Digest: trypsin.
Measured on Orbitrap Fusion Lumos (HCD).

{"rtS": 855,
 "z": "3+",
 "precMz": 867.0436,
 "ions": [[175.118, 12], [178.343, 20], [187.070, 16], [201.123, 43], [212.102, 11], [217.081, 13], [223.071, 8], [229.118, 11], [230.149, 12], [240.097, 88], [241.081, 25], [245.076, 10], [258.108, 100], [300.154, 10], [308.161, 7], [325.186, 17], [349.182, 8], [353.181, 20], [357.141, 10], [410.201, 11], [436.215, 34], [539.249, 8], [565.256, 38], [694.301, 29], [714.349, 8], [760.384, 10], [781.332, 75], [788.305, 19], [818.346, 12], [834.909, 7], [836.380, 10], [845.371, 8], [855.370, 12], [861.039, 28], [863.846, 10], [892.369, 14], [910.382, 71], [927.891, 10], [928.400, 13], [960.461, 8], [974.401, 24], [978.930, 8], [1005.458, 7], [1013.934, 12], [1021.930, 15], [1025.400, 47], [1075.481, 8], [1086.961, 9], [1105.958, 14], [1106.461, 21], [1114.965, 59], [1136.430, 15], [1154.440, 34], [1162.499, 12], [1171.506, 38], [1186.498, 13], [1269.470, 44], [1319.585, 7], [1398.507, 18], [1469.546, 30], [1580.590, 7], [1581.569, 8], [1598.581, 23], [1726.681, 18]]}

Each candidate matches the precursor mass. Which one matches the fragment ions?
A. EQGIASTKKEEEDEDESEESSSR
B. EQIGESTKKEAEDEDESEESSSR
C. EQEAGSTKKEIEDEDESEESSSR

Answer: B (EQIGESTKKEAEDEDESEESSSR).

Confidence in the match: firm, 99%
Ion assignments: b2 258.108 | b2-H2O 240.097 | y7 781.332 | y8 910.382 | y20^2 1114.965 | y9 1025.400 | y11 1269.470 | y5 565.256 | y21^2 1171.506 | y10 1154.440 | y4 436.215 | y13 1469.546 | y6 694.301 | parent-H2O^3 861.039 | b2-NH3 241.081 | y14 1598.581 | y20-NH3^2 1106.461 | b3-H2O 353.181 | y12 1398.507 | y15 1726.681 | int. GE 187.070 | y18^2 1021.930 | y10-H2O 1136.430 | y8-H2O 892.369 | y20-H2O^2 1105.958 | int. ES 217.081 | y16^2 M+1 928.400 | int. TK 230.149 | y1 175.118 | y21-H2O^2 1162.499 | b4-H2O 410.201 | int. IGE 300.154 | y15^2 863.846 | y16^2 927.891 | int. ED 245.076 | y3 349.182 | b15^2 845.371 | b5-H2O 539.249 | y14-NH3 1581.569 | y14-H2O 1580.590